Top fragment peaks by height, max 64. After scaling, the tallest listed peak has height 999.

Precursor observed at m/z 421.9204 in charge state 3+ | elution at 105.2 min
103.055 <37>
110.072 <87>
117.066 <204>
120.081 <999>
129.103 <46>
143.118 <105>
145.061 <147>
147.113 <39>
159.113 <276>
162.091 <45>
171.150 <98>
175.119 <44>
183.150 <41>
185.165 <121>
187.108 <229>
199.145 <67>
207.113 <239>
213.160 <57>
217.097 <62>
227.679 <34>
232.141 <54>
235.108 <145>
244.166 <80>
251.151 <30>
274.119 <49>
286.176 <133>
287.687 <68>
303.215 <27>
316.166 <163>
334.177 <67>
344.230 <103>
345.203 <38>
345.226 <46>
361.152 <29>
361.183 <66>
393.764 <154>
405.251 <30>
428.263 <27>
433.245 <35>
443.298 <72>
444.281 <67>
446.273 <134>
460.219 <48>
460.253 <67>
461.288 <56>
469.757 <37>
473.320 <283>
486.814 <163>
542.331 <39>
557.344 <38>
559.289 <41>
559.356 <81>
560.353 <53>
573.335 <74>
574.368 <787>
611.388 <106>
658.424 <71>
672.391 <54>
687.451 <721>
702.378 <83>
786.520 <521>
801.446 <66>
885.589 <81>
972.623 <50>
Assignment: GSFSVVITGLRK (confidence 0.99)
Modifications: none
Molecular formula: C57H98N16O16
Precursor mass error: +3.7 ppm
Share of listed intensity explained: 79%
Cleavages seen: 9 of 11
Protein: Polymeric immunoglobulin receptor (PIGR, P01833)
Observed mass: 1262.739 Da
Order taken from the database: G1-S2, G9-L10
Annotation:
immonium F	120.081
y5	574.368
y6	687.451
y7	786.520
y4	473.320
internal SV-CO	159.113
internal SF-CO	207.113
internal SV	187.108
a2	117.066
internal FSV-H2O	316.166
y9++	486.814
y7++	393.764
b2	145.061
internal SF	235.108
internal SVV	286.176
internal VI-CO	185.165
y6++	344.230
internal VV-CO	171.150
y8	885.589
y8++	443.298
y5++	287.687
internal VV	199.145
internal FSV	334.177
internal SF-H2O	217.097
internal VI	213.160
y10++	560.353
y9	972.623
b3-H2O	274.119
b5-H2O	460.219
y1-H2O	129.103
b6-H2O	559.289
y1	147.113
y5-NH3	557.344
internal FSVV	433.245
b4-H2O	361.152
internal TGLR	428.263
y2	303.215

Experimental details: The sample originates from Homo sapiens. Conditions of this sample: material: stimulated saliva; extract: LysC and trypsin digest; method: nano-LC C18 reversed phase, Q Exactive HF, top12 DDA HCD. Ion dissociation was performed by HCD.